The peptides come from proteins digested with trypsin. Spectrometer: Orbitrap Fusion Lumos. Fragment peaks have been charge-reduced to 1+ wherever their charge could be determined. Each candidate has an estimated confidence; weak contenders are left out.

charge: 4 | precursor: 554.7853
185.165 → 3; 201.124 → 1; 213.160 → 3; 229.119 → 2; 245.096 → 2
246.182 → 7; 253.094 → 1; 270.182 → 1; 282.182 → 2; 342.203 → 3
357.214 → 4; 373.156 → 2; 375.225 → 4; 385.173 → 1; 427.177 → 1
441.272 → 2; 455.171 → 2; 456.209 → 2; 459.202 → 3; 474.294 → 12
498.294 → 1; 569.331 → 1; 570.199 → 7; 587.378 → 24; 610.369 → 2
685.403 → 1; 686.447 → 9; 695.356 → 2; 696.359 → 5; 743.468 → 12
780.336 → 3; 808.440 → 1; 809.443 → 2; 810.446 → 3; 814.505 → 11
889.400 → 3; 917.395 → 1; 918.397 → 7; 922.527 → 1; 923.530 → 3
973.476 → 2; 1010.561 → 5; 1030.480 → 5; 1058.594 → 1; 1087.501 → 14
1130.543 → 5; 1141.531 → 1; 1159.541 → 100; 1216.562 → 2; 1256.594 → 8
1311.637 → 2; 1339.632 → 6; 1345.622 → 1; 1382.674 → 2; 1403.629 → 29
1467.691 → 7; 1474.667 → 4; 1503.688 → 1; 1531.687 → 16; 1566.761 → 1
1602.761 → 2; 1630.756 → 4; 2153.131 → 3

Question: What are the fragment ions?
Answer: 587.378 [y5]; 1087.501 [b10]; 474.294 [y4]; 743.468 [y7]; 814.505 [y8]; 686.447 [y6]; 570.199 [b5]; 246.182 [y2]; 1030.480 [b9]; 357.214 [y3-H2O]; 375.225 [y3]; 780.336 [b7]; 889.400 [a8]; 342.203 [int(IVE)]; 459.202 [b8++]; 441.272 [int(VIVE)]; 373.156 [int(GAPM[Oxidation])]; 455.171 [b4]; 1058.594 [y10]; 917.395 [b8]; 270.182 [int(GVI)]; 427.177 [a4]

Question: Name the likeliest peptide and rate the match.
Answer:
1) ADMHDPLHIGAPM[Oxidation]AGVIVEVK | near certain, 99%

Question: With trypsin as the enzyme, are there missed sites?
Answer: Missed sites: 0.

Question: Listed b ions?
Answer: b4, b5, b7, b8, b9 and b10.

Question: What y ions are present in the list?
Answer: y2, y3, y4, y5, y6, y7, y8 and y10.